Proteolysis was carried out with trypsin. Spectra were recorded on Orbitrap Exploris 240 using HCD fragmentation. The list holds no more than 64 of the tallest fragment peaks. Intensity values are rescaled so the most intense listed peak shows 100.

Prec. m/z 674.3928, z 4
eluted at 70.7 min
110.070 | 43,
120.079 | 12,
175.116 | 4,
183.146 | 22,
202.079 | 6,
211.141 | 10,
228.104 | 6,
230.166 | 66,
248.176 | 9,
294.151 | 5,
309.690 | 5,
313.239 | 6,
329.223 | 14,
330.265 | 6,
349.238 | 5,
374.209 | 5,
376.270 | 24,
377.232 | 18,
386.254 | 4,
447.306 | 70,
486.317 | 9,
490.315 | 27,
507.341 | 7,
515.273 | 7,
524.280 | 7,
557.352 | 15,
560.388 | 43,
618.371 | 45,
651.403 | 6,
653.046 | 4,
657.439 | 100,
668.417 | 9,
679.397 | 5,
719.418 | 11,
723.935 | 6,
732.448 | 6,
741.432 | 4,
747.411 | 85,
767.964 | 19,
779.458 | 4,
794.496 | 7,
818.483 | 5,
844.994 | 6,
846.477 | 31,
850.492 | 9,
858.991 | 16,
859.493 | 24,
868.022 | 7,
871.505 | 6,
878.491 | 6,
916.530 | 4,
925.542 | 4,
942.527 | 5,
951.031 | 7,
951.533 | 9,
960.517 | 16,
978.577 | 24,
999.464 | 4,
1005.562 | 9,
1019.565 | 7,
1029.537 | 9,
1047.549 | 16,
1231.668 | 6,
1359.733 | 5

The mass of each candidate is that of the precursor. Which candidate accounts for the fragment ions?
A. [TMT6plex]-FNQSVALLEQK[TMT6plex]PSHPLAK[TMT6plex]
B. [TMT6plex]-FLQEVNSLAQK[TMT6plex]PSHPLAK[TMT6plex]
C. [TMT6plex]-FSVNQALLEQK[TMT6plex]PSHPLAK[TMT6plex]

Best fit: B

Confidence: 99%
Assigned peaks: y1 at 376.270; y2 at 447.306; y3 at 560.388; y4 at 657.439; y4++ at 329.223; y5 at 794.496; y7 at 978.577; y8++ at 668.417; y9++ at 732.448; y10++ at 767.964; y12++ at 868.022; b1 at 377.232; b2 at 490.315; b3 at 618.371; b4 at 747.411; b5 at 846.477; b6 at 960.517; b7 at 1047.549; b9 at 1231.668; b10 at 1359.733; b11++ at 858.991; b13++ at 951.031; b14++ at 1019.565; y9-NH3++ at 723.935; y13-NH3++ at 916.530; b7-H2O at 1029.537; a1 at 349.238; a4 at 719.418; a5 at 818.483; int. PL-CO at 183.146; int. NS at 202.079; int. PL at 211.141; int. QK[TMT6plex] at 486.317; int. AQK[TMT6plex] at 557.352; int. K[TMT6plex]PSH at 679.397; imm. H at 110.070; imm. F at 120.079; cleaved tag at 230.166; b11++ iso1 at 859.493; b13++ iso1 at 951.533